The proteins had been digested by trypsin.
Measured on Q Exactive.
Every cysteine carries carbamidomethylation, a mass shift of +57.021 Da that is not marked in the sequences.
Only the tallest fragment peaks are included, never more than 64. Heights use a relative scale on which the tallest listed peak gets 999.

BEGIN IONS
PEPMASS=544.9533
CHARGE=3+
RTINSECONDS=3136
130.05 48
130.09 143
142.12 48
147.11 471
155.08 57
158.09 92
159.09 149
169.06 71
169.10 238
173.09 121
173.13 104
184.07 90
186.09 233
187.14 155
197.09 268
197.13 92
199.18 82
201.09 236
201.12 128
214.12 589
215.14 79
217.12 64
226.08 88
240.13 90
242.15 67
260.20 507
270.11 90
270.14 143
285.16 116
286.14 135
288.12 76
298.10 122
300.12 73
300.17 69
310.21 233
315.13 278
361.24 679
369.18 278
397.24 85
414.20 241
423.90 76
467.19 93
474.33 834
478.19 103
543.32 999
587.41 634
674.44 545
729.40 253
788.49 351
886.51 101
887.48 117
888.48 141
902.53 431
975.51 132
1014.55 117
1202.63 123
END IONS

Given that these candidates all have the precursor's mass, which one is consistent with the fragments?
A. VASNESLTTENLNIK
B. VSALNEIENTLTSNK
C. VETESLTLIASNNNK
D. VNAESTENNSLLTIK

D fits best.

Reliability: secure, 99%
Matched peaks:
130.09	y1-NH3
147.11	y1
158.09	int NA-CO
173.09	int AE-CO
173.13	int SL-CO
186.09	int NA
187.14	int LT-CO
197.09	b2-NH3
197.13	int LT-H2O
201.09	int AE
201.12	int SL
214.12	b2
215.14	int LT
260.20	y2
270.11	int AES-H2O
285.16	b3
288.12	int AES
315.13	int NAE
361.24	y3
414.20	b4
474.33	y4
587.41	y5
674.44	y6
788.49	y7
902.53	y8
1014.55	y9-NH3
1202.63	y11-NH3